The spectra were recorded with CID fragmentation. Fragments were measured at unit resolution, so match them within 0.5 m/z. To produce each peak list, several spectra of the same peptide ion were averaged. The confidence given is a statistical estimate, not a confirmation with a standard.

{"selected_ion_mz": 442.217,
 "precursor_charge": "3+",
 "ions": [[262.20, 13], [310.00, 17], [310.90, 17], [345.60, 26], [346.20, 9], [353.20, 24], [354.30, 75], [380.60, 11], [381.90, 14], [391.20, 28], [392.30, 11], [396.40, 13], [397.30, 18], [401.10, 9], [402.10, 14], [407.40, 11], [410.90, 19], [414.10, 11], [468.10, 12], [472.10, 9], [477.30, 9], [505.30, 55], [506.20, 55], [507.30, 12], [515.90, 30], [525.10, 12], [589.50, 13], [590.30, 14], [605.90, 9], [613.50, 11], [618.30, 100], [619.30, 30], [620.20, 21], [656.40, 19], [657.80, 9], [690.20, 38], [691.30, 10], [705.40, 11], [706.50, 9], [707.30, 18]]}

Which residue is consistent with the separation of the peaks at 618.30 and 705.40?
Gap of 87.10 observed, consistent with residue mass 87.03 for serine (S).

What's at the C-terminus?
The residue is arginine (R).

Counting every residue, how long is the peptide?
Its length is 11 residues.

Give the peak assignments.
y2 +SR (262.20), y3 +E (391.20), y4 +D (506.20), y5²⁺ +N (310.90), y6 +S (707.30), y6²⁺ (354.30), y7²⁺ +I (410.90), b4 (505.30), b5 +I (618.30), b6 +S (705.40), b6²⁺ (353.20), y9-H2O²⁺ (515.90), a4 (477.30), y4+i (507.30), b5+i (619.30)

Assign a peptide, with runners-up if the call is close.
YLDLISNDESR (very strong)

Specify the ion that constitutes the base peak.
m/z 618.30 represents b5, namely the first 5 residues (YLDLI), charge 1+.

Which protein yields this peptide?
Lysine--tRNA ligase (lysS, P0A8N3), residues 171 to 181.

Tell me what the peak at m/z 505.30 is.
Identity of m/z 505.30: b4 - the first 4 residues (YLDL), charge 1+.